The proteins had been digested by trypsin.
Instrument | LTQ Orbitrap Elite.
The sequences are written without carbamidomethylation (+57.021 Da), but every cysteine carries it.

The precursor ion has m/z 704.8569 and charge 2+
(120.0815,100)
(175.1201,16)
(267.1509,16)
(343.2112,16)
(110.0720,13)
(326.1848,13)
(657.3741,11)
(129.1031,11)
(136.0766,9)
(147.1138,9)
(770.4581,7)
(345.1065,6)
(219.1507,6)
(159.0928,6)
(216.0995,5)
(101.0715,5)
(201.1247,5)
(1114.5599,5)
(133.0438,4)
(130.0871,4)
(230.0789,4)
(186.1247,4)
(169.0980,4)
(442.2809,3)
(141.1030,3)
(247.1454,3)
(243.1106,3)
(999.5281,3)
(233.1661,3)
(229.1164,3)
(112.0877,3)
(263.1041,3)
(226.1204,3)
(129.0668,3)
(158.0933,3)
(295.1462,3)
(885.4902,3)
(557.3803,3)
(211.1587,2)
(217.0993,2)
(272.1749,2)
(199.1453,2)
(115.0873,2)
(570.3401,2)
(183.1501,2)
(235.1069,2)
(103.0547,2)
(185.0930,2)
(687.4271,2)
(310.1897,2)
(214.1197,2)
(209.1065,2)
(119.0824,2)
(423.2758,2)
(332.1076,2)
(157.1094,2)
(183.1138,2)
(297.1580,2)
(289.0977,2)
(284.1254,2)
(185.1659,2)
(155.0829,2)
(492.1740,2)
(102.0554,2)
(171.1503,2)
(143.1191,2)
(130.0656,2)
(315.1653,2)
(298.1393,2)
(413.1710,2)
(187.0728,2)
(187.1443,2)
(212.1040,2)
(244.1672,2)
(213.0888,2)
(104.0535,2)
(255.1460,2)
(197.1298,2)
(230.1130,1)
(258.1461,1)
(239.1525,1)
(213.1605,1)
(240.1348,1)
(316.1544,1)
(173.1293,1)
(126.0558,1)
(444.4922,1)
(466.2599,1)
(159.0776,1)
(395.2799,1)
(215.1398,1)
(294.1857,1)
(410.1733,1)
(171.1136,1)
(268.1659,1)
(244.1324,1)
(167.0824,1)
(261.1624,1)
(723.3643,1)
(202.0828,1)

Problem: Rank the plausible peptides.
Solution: FFDNDISQVPAR (firm, 99%)

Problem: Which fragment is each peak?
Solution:
ion	m/z
immonium Q	101.07
immonium R-NH3	112.09
immonium F	120.08
internal-PA-CO	141.10
y_1-H2O+	157.11
y_1-NH3+	158.09
internal-PA	169.10
internal-IS-CO	173.13
y_1+	175.12
internal-IS-H2O	183.11
internal-VP	197.13
internal-IS	201.12
internal-DN-CO	202.08
internal-SQ	216.10
internal-DN	230.08
internal-FD	263.10
a_2+	267.15
internal-VPA	268.17
b_2+	295.15
internal-DIS-H2O	298.14
internal-DIS	316.15
y_3-NH3+	326.18
y_3+	343.21
internal-DND	345.11
b_3+	410.17
y_4+	442.28
internal-FDND	492.17
y_5+	570.34
y_6+	657.37
y_7+	770.46
y_8+	885.49
y_9+	999.53
y_10+	1114.56